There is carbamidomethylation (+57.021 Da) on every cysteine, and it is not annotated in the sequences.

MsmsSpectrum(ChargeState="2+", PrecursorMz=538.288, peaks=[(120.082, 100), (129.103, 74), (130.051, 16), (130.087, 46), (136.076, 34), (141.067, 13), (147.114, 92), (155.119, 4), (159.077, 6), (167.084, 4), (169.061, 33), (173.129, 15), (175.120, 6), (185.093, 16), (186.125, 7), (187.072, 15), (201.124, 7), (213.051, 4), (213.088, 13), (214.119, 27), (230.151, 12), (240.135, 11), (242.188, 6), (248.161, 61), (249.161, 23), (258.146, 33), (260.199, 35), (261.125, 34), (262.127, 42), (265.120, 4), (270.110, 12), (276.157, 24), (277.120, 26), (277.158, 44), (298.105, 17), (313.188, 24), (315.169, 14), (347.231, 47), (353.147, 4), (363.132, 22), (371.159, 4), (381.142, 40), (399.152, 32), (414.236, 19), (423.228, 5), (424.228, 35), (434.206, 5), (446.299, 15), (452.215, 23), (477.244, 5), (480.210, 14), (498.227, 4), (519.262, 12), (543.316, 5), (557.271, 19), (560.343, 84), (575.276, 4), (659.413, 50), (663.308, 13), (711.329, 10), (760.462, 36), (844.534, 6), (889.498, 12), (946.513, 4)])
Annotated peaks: 147.11 y1 +K, 248.16 y2 +T, 347.23 y3 +V, 446.30 y4 +V, 560.34 y5 +N, 659.41 y6 +V, 760.46 y7 +T, 889.50 y8 +E, 946.51 y9 +G, 187.07 b2 +EG, 129.10 y1-H2O, 130.09 y1-NH3, 230.15 y2-H2O, 543.32 y5-NH3, 169.06 b2-H2O, 298.11 b3-H2O, 399.15 b4-H2O, 498.23 b5-H2O, 711.33 b7-H2O, 159.08 a2, 313.19 VNV internal, 315.17 TVN internal, 414.24 TVNV internal
Peptide candidates:
1. EGETVNVVTK: 99%
Formula: C45H78N12O18
Monoisotopic mass: 1074.5557 Da
Matched intensity: 48%
Cleavages seen: 9 of 9
Order not fixed by the main ion series: none

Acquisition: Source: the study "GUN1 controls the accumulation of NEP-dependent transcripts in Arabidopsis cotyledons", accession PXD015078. The sample comes from Arabidopsis thaliana. Sample details: strain: Col-0; genotype: wild type; material: seedlings (cotyledons); treatment: none (no lincomycin); time: 6 days after sowing; extract: soluble protein fraction. The peptides result from digestion with trypsin. Instrument = Q Exactive.